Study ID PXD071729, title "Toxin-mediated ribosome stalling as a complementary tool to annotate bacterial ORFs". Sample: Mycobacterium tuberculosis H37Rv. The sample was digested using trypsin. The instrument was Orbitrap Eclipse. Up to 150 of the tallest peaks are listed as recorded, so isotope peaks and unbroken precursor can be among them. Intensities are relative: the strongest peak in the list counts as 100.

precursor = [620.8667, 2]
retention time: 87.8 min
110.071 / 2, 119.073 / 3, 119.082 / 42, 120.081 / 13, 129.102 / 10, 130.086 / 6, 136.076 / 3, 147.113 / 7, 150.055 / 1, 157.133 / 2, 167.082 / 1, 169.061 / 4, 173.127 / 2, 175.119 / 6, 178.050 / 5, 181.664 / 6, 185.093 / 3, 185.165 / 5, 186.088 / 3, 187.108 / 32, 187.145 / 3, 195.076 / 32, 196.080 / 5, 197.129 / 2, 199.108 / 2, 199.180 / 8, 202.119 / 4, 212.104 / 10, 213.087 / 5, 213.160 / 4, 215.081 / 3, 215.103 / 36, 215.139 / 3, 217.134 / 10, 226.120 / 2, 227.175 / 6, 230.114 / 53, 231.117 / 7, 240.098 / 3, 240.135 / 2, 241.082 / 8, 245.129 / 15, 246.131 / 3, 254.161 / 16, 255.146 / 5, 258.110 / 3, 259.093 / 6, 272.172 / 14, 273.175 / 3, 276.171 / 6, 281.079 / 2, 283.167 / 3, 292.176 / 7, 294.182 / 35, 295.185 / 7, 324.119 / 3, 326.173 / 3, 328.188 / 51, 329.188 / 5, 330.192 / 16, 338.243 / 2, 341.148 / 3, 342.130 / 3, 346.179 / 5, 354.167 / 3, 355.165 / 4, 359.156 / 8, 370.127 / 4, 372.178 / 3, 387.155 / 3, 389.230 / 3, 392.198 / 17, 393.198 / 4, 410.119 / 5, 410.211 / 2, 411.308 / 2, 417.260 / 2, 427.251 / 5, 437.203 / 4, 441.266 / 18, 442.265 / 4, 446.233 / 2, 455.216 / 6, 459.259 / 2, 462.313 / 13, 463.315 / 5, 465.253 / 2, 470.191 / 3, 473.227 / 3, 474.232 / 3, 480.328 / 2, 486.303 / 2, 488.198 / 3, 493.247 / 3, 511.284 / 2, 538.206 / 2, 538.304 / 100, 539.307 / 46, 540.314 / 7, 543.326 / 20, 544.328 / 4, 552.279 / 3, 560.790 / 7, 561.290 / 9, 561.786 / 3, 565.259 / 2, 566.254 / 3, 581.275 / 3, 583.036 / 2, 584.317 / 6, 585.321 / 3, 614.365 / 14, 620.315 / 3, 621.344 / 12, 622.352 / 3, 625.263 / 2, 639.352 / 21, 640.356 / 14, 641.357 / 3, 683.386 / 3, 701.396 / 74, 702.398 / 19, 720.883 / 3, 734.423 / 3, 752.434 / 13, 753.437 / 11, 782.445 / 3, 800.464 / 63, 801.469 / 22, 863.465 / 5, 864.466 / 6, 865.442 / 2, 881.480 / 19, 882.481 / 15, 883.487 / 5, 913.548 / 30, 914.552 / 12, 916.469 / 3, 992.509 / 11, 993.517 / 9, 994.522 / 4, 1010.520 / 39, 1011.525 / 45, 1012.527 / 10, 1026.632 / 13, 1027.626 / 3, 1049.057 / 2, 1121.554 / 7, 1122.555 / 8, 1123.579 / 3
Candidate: DVLLVSAGTIPR
Confidence in the match: 0.99
Also possible: nothing close
Formula: C55H97N15O17 | Mass error: +0.1 ppm | Matched intensity: 35% | Cleavages seen: 9 of 11 | From protein: Long-chain-fatty-acid--AMP ligase FadD32 (fadD32, O53580) | Location: 592-603 | Observed mass: 1239.719 Da | Order not shown by the fragments: D1-V2, T9-I10
Marked peaks: 175.12 y1, 187.11 a2, 212.10 internal AGT-H2O, 215.10 b2, 230.11 internal AGT, 231.12 internal AGT M+1, 254.16 y2-H2O, 255.15 y2-NH3, 272.17 y2, 273.18 y2 M+1, 328.19 b3, 329.19 b3 M+1, 486.30 y4, 543.33 y5, 544.33 y5 M+1, 614.37 y6, 683.39 y7-H2O, 701.40 y7, 702.40 y7 M+1, 800.46 y8, 801.47 y8 M+1, 913.55 y9, 914.55 y9 M+1, 1026.63 y10, 1027.63 y10 M+1